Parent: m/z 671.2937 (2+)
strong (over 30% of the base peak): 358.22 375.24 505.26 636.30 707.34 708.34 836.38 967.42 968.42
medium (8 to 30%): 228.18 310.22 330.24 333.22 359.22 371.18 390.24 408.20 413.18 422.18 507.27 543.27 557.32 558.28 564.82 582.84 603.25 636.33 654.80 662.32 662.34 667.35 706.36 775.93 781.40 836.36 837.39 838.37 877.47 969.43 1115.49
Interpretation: NLFMEAMN[Deamidated]GEGK (0.98)
Formula: C56H88N14O20S2
Neutral mass: 1340.573 Da
Ions assigned:
  228.18 b2
  333.22 y3
  358.22 b3-NH3
  375.24 b3
  390.24 y4
  505.26 y5
  636.30 y6
  662.32 p-H2O(2+)
  706.36 b6
  707.34 y7
  836.38 y8
  967.42 y9
  968.42 y9 M+1

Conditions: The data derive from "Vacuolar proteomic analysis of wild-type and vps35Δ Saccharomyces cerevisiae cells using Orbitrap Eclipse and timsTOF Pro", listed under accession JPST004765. The sample comes from Saccharomyces cerevisiae. The digestion used trypsin. Low-resolution MS/MS; allow 0.5 m/z on fragment masses.